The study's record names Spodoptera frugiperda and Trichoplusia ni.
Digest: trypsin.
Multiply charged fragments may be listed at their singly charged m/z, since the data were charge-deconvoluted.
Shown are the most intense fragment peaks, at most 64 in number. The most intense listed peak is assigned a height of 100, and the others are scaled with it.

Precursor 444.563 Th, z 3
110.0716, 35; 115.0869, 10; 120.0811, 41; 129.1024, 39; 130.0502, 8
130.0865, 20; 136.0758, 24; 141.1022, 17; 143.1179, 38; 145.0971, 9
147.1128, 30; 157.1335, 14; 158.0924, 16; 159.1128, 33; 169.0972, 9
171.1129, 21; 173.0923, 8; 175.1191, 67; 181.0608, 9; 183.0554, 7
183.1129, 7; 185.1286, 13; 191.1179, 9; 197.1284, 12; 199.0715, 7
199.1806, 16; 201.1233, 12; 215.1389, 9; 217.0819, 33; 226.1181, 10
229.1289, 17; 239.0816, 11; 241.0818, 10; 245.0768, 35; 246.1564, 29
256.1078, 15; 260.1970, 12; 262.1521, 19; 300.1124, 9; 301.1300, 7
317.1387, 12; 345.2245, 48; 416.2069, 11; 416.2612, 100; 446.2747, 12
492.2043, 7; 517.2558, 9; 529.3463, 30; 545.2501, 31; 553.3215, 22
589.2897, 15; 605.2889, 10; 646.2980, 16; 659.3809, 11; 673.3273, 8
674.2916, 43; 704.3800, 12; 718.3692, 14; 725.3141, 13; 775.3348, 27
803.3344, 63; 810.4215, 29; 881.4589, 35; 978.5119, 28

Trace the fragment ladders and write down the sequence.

The precursor's neutral mass is 1330.667 Da, given m/z 444.563 and charge 3+.

y fragments, read from the C-terminus, starting with one water and one proton (19.018):
y1 175.1191: +156.1013 = R
y2 246.1564: +71.0373 = A
y3 345.2245: +99.0681 = V
y4 416.2612: +71.0367 = A
y5 529.3463: +113.0851 = L/I
Intact peptide (MH+) less the final y ion: 802.33 = a stretch of undetermined residues

From a start of one proton (1.007), the b ions read from the N-terminal end:
b2 317.1387: +316.1314 = a gap that may be C(+57.02) + R (this step gives no order)
b3 416.2069: +99.0682 = V
b4 545.2501: +129.0432 = E
b5 674.2916: +129.0415 = E
b6 803.3344: +129.0428 = E

Result: (316.1314 Da)VEEELAVAR, incomplete where a mass is shown. Mass does not tell L from I, so L stands for either.

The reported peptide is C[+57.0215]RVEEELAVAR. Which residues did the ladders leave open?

The gap of 316.1314 is C[+57.0215]R, calculated 316.132.
The whole peptide comes to 1330.666 Da, against 1330.667 measured.

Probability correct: 99%
Peak assignments: {"416.2612": "y4", "175.1191": "y1", "803.3344": "b6", "345.2245": "y3", "674.2916": "b5", "545.2501": "b4", "529.3463": "y5", "246.1564": "y2", "775.3348": "a6", "229.1289": "y2-17", "158.0924": "y1-17", "646.2980": "a5", "317.1387": "b2", "416.2069": "b3", "300.1124": "b2-17", "517.2558": "a4"}